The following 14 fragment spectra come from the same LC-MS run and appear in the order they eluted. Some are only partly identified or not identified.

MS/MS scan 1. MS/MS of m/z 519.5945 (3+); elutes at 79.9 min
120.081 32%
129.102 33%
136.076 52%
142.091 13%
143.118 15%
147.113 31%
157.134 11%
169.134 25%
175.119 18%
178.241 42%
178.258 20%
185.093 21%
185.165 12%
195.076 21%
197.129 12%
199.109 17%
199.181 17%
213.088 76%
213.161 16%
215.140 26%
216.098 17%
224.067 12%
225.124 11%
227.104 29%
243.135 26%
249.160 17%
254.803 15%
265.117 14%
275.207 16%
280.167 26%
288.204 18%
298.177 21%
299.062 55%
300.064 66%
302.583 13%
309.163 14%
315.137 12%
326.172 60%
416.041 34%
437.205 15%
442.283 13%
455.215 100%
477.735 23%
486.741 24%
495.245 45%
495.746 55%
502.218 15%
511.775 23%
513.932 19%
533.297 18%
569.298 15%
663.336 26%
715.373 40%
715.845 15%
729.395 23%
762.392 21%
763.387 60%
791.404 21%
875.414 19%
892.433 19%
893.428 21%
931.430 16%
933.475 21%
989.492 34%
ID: [Delta:H(2)C(2)]-EGLELPETEEEKK
How sure: highly likely
Calculated monoisotopic mass: 1555.7617 Da
Matched intensity: 40%
Taxon: Caenorhabditis elegans
Peak annotations: {"455.215": "b4", "213.088": "b2", "763.387": "y6", "326.172": "b3", "495.746": "y8²⁺ isotope", "495.245": "y8²⁺", "989.492": "y8", "129.102": "y1-H2O", "147.113": "y1", "893.428": "y7 isotope", "185.093": "a2", "298.177": "a3", "195.076": "b2-H2O", "875.414": "y7-NH3", "892.433": "y7", "533.297": "y4", "275.207": "y2", "437.205": "b4-H2O"}

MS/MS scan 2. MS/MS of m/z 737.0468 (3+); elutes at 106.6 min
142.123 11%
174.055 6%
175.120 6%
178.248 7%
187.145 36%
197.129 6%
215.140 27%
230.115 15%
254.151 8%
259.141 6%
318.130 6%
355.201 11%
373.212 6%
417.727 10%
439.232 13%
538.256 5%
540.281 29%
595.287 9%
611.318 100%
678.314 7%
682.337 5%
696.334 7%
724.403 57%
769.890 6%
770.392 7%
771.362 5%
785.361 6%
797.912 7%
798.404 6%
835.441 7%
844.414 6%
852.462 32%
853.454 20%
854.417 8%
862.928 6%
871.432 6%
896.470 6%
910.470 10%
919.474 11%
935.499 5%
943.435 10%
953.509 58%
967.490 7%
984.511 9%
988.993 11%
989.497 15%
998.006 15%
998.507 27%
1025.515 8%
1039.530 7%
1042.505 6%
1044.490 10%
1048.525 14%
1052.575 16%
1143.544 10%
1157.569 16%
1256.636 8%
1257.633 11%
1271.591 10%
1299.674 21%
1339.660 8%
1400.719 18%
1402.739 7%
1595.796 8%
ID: LTGTLEGHTGW[Trp->Kynurenin]VTQIATYTR
How sure: highly likely
Calculated monoisotopic mass: 2208.1175 Da
Matched intensity: 73%
Taxon: Caenorhabditis elegans
Peak annotations: {"611.318": "y5", "953.509": "y8", "724.403": "y6", "187.145": "a2", "852.462": "y7", "540.281": "y4", "215.140": "b2", "998.507": "y18²⁺ isotope", "1299.674": "y11", "1400.719": "y12", "1052.575": "y9", "1157.569": "b11", "998.006": "y18²⁺", "989.497": "y18-NH3²⁺", "230.115": "TQ internal", "1048.525": "y19²⁺", "439.232": "y3", "355.201": "b4-H2O", "988.993": "y18-H2O²⁺", "1257.633": "b12 isotope", "417.727": "y7-H2O²⁺", "910.470": "b9", "254.151": "b3-H2O", "1256.636": "b12", "1339.660": "b13-H2O", "967.490": "b10", "1039.530": "y19-H2O²⁺", "835.441": "b16²⁺", "797.912": "y14²⁺", "259.141": "y2-NH3", "197.129": "b2-H2O", "175.120": "y1", "373.212": "b4", "935.499": "y8-H2O"}

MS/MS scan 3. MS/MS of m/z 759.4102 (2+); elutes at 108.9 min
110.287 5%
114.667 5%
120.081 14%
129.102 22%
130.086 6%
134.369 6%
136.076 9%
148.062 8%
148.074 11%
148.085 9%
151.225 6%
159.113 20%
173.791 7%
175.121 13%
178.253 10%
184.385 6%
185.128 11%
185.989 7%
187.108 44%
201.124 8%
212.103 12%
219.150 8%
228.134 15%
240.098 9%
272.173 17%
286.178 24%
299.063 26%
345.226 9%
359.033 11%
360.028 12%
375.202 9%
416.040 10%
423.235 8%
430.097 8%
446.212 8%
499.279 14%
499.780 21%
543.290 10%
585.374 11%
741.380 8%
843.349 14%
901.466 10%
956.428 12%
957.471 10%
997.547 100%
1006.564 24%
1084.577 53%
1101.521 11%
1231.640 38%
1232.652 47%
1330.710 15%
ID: SVVFSPNNSSLLPR picked at isotope +1
How sure: almost certain
Calculated monoisotopic mass: 1515.8045 Da
Matched intensity: 56%
Taxon: Caenorhabditis elegans
Peak annotations: {"997.547": "y9", "1084.577": "y10", "1232.652": "y11 isotope", "187.108": "b2", "1231.640": "y11", "286.178": "b3", "499.780": "y9²⁺ isotope", "159.113": "a2", "272.173": "y2", "1330.710": "y12", "120.081": "F immonium", "499.279": "y9²⁺", "175.121": "y1", "212.103": "PN internal", "585.374": "y5", "201.124": "SL internal"}

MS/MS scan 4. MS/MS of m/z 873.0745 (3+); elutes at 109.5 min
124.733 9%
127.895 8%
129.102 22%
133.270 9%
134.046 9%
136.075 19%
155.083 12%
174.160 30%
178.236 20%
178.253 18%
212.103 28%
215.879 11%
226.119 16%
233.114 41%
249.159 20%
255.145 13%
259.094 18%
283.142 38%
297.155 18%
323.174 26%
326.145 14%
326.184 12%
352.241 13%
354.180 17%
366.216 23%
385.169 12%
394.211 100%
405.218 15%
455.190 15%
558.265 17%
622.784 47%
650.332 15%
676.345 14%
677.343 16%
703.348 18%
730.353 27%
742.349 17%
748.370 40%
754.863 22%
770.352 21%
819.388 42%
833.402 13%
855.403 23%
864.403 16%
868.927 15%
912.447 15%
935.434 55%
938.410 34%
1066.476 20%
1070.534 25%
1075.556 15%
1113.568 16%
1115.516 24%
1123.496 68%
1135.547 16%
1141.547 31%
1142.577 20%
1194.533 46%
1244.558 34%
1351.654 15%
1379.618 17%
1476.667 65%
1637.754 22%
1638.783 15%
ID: LYQSAGGAPPGAAPGGAAGGAGGPTIEEVD and a sodium ion in place of a proton (+21.982 Da), position not fixed by the fragments
How sure: about even
Peak annotations: {"394.211": "PPGAA internal", "1123.496": "y12", "1476.667": "y17", "1194.533": "y13", "233.114": "y2", "748.370": "b8", "283.142": "GGAP internal", "938.410": "y9", "212.103": "PGG internal", "730.353": "b8-H2O", "323.174": "GAPP internal", "1070.534": "b12", "1066.476": "y11", "249.159": "a2", "136.075": "Y immonium", "1379.618": "y16", "354.180": "PGGAA internal", "226.119": "GAP internal", "405.218": "b3", "134.046": "y1"}

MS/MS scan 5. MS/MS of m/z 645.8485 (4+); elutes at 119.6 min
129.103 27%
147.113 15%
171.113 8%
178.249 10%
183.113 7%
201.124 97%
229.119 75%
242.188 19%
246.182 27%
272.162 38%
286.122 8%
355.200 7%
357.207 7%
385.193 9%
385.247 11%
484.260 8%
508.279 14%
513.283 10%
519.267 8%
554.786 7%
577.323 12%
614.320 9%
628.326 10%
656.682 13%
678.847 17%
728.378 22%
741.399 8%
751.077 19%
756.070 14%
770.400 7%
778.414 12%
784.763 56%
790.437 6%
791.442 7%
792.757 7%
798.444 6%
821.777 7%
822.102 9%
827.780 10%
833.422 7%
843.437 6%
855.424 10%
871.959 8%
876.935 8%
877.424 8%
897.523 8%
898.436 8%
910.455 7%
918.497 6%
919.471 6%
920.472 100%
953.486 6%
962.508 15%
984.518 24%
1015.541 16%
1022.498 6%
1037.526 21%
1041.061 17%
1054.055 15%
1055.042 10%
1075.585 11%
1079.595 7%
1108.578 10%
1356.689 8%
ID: no peptide assigned

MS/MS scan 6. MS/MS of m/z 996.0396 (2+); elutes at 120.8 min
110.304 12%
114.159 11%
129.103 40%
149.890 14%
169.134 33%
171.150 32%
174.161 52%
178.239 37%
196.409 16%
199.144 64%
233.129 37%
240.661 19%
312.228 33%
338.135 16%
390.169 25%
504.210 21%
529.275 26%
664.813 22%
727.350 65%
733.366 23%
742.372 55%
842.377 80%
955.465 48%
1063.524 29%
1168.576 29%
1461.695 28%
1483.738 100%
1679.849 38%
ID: VVLPVPAFNVIN[Deamidated]GGSHAGNK
How sure: highly likely
Calculated monoisotopic mass: 1990.0636 Da
Matched intensity: 63%
Taxon: Caenorhabditis elegans
Peak annotations: {"1483.738": "y15", "842.377": "y9", "727.350": "y8", "199.144": "b2", "742.372": "y15²⁺", "955.465": "y10", "129.103": "y1-H2O", "1679.849": "y17", "312.228": "b3", "171.150": "a2", "1168.576": "y12", "529.275": "PAFNV internal", "733.366": "y15-H2O²⁺"}

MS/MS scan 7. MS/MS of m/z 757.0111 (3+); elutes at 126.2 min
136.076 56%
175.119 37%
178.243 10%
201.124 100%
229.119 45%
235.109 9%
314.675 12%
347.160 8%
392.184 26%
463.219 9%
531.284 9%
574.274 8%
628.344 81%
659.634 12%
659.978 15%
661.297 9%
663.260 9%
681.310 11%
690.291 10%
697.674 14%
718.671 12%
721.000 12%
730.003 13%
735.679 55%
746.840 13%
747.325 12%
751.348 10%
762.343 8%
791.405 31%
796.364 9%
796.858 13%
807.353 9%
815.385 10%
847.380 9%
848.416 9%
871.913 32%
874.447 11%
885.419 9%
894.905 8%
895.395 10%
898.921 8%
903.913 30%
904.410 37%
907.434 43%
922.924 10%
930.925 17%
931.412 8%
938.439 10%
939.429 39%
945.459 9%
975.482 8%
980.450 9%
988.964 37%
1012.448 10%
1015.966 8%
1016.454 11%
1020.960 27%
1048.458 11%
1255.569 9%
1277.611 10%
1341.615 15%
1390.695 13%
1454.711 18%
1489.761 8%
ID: none found

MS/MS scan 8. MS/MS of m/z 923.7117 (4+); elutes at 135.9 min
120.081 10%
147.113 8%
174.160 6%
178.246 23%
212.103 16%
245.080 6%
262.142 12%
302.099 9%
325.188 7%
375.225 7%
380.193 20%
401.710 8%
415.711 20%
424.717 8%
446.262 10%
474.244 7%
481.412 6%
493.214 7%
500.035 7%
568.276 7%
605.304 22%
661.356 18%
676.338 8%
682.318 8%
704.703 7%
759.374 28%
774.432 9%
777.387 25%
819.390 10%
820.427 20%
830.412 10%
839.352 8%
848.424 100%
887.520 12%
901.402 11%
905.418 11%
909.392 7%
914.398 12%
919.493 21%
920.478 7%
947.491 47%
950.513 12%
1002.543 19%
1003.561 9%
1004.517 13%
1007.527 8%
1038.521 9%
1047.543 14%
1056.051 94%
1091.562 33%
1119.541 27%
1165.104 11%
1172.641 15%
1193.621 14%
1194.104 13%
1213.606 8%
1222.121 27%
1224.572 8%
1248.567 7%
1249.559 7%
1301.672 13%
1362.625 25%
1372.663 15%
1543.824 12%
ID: RYGLDATAVGDEGGFAPNIQDNKEGLDLLNTAIDK picked at isotope +1
How sure: almost certain
Calculated monoisotopic mass: 3689.8173 Da
Matched intensity: 82%
Taxon: Caenorhabditis elegans
Peak annotations: {"848.424": "b8", "1056.051": "y19²⁺", "947.491": "b9", "1091.562": "y20²⁺", "759.374": "b7-H2O", "1222.121": "y23²⁺", "1119.541": "b11", "1362.625": "b14", "777.387": "b7", "605.304": "b5", "919.493": "a9", "820.427": "a8", "415.711": "b8-H2O²⁺", "380.193": "b7-H2O²⁺", "1002.543": "y9", "661.356": "y6", "212.103": "PN internal", "1372.663": "y26²⁺", "1172.641": "y11", "1047.543": "y19-NH3²⁺", "1193.621": "y22²⁺", "1004.517": "b10", "1301.672": "y12", "262.142": "y2", "887.520": "y8", "950.513": "y17²⁺", "1543.824": "y14", "1165.104": "y21²⁺", "830.412": "b8-H2O", "446.262": "y4", "120.081": "F immonium", "302.099": "GDE internal", "774.432": "y7", "1213.606": "y23-NH3²⁺", "676.338": "b6", "424.717": "b8²⁺", "147.113": "y1", "682.318": "PNIQDN internal", "1007.527": "y18²⁺", "474.244": "b9²⁺", "1249.559": "b12 isotope", "375.225": "y3", "325.188": "PNI internal", "1248.567": "b12"}

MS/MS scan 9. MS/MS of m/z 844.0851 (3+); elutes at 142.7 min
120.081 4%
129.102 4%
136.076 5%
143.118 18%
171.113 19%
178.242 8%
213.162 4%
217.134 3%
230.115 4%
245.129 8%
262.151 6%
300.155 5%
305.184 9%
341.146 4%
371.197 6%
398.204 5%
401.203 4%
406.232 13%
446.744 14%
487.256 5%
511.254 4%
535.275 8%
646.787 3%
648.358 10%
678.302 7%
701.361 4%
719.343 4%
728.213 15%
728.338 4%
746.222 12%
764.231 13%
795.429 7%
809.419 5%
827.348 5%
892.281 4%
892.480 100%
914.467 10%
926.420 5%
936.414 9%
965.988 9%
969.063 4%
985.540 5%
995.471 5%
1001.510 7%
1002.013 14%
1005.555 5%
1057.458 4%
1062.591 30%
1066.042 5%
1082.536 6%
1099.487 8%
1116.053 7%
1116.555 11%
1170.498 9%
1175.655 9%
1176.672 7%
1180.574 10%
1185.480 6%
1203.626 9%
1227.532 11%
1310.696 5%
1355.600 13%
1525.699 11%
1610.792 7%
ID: AVETQAAQDYAGQLGIPFLETSAK plus a sodium ion in place of a proton (+21.982 Da), site not determined
How sure: highly likely
Taxon: Caenorhabditis elegans
Peak annotations: {"892.480": "y8", "1062.591": "y10", "171.113": "b2", "143.118": "a2", "446.744": "y8²⁺", "1002.013": "y19²⁺ isotope", "1355.600": "b13", "406.232": "y4", "1116.555": "y21²⁺ isotope", "1227.532": "b12", "1525.699": "b15", "1180.574": "y22²⁺", "648.358": "y6", "1175.655": "y11", "936.414": "b9", "965.988": "y18²⁺", "1170.498": "b11", "305.184": "y3", "1099.487": "b10", "535.275": "y5", "245.129": "PF internal", "1001.510": "y19²⁺", "795.429": "y7", "1116.053": "y21²⁺", "300.155": "b3", "487.256": "PFLE internal", "1005.555": "y9", "136.076": "Y immonium", "401.203": "b4", "511.254": "b5-H2O", "120.081": "F immonium", "129.102": "y1-H2O", "230.115": "TQ internal", "217.134": "PF-CO internal"}

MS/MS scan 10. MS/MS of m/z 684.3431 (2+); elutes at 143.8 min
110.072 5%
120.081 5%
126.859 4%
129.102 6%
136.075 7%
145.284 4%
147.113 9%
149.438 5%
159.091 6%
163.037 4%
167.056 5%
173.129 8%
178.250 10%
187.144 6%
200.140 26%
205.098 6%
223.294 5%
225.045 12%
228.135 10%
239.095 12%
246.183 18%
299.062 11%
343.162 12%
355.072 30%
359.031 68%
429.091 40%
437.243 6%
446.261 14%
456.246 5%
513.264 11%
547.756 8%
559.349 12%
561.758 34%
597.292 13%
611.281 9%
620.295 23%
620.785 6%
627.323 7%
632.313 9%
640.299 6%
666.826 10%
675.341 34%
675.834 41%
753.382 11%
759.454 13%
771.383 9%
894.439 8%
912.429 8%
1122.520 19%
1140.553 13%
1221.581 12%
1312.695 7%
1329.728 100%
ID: NLDLDSIIAEVK, carrying a potassium ion in place of a proton (+37.956 Da) at an undetermined site
How sure: highly likely
Peak annotations: {"675.834": "parent-NH3²⁺", "675.341": "parent-H2O²⁺", "200.140": "a2", "1122.520": "b10", "246.183": "y2", "446.261": "y4", "759.454": "y7", "1140.553": "y10", "1221.581": "b11", "343.162": "b3", "559.349": "y5", "513.264": "y9²⁺", "228.135": "b2", "147.113": "y1", "894.439": "y8-H2O", "912.429": "y8", "627.323": "y11²⁺", "129.102": "y1-H2O", "456.246": "b4"}

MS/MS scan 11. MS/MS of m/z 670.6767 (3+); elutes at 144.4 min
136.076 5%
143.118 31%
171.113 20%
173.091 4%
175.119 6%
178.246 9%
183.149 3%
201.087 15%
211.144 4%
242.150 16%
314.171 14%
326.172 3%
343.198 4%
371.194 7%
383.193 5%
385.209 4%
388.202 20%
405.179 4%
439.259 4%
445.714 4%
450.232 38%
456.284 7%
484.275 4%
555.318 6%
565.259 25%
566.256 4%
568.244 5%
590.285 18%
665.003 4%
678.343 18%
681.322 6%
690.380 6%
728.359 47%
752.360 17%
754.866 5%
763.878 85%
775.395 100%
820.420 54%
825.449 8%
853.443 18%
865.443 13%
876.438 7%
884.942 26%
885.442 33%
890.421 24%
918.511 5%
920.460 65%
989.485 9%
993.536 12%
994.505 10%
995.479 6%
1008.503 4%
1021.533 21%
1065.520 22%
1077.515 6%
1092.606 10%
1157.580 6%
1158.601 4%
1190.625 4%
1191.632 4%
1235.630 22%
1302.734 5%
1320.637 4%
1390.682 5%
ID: unidentified

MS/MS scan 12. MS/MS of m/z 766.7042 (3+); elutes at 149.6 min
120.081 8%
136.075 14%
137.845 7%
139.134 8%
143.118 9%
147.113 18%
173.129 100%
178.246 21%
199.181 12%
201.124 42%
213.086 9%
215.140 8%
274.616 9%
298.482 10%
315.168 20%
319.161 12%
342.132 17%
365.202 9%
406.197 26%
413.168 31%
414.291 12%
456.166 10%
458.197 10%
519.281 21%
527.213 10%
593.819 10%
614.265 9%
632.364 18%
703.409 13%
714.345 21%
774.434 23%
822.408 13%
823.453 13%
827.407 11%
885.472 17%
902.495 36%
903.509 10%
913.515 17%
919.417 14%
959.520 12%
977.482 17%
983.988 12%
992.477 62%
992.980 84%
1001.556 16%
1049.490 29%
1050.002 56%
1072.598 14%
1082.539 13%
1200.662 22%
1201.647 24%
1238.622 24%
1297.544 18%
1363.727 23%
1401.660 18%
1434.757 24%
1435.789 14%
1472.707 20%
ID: SINPDEAVAYGAAVQAAILSGDK with a potassium ion in place of a proton (+37.956 Da); the site is not settled
How sure: highly likely
Taxon: Caenorhabditis elegans
Peak annotations: {"173.129": "a2", "992.980": "y20²⁺ isotope", "992.477": "y20²⁺", "201.124": "b2", "902.495": "y9", "1049.490": "y21²⁺", "406.197": "y4", "1434.757": "y15", "1363.727": "y14", "774.434": "y8", "1200.662": "y13", "519.281": "y5", "315.168": "b3", "632.364": "y6", "1297.544": "b13", "147.113": "y1", "885.472": "y9-NH3", "1001.556": "y10", "1072.598": "y11", "136.075": "Y immonium", "703.409": "y7", "319.161": "y3"}

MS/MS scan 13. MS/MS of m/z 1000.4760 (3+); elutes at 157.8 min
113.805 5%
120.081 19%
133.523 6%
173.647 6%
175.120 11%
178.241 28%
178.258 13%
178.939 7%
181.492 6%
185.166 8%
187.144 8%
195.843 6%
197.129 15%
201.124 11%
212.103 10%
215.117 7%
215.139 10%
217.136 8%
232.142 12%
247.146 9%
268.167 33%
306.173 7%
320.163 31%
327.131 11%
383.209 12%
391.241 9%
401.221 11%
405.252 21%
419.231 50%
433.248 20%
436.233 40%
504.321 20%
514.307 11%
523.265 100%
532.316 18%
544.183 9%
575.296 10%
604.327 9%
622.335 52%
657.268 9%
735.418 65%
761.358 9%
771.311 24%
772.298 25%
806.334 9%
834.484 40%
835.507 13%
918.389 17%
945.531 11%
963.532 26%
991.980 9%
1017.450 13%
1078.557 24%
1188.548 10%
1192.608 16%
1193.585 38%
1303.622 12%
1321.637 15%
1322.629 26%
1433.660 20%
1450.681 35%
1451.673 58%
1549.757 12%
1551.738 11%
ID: ITAFVPNDGC[Carbamidomethyl]LNFVEEN[Deamidated]DEVLVSGFGR
How sure: about even
Competing matches: ITAFVPNDGC[Carbamidomethyl]LN[Deamidated]FVEENDEVLVSGFGR (less likely); ITAFVPN[Deamidated]DGC[Carbamidomethyl]LNFVEENDEVLVSGFGR (less likely)
Taxon: Caenorhabditis elegans
Peak annotations, taking the likeliest candidate: {"523.265": "y5", "735.418": "y7", "1451.673": "y13", "622.335": "y6", "419.231": "TAFV internal", "834.484": "y8", "436.233": "y4", "1193.585": "y11", "268.167": "b3-H2O", "320.163": "TAF internal", "1322.629": "y12", "963.532": "y9", "1078.557": "y10", "405.252": "a4", "1433.660": "y13-H2O", "433.248": "b4", "504.321": "a5", "120.081": "F immonium", "532.316": "b5", "197.129": "b2-H2O", "232.142": "y2", "327.131": "PND internal", "175.120": "y1", "514.307": "b5-H2O", "212.103": "PN internal", "215.139": "b2", "247.146": "FV internal", "657.268": "PNDGC[Carbamidomethyl]L internal", "604.327": "y6-H2O", "544.183": "PNDGC[Carbamidomethyl] internal", "187.144": "a2", "215.117": "y2-NH3"}

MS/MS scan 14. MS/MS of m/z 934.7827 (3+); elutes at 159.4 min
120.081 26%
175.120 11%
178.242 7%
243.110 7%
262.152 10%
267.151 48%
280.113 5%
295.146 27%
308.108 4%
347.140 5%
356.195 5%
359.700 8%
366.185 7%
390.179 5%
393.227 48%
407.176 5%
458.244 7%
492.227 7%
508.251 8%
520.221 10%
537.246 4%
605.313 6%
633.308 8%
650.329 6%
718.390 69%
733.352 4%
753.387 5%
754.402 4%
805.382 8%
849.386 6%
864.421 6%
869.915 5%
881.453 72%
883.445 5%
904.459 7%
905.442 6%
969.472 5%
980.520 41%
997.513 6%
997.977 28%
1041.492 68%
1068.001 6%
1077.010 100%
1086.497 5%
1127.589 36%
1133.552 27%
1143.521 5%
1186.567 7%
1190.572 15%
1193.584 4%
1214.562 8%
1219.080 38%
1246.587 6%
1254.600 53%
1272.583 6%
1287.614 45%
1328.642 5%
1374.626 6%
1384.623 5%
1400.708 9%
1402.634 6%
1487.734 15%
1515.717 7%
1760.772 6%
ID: no reliable match

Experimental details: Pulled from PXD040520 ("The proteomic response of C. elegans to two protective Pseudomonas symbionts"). Derived from Caenorhabditis elegans. Recorded for this sample: material: whole body; genotype: wild type; treatment: Escherichia coli OP50 (control); time: 12 h post L4 (young adult); medium: peptone-free medium plates. Protein cleavage by trypsin. The instrument in this experiment was Orbitrap Fusion Lumos; ions were fragmented by HCD.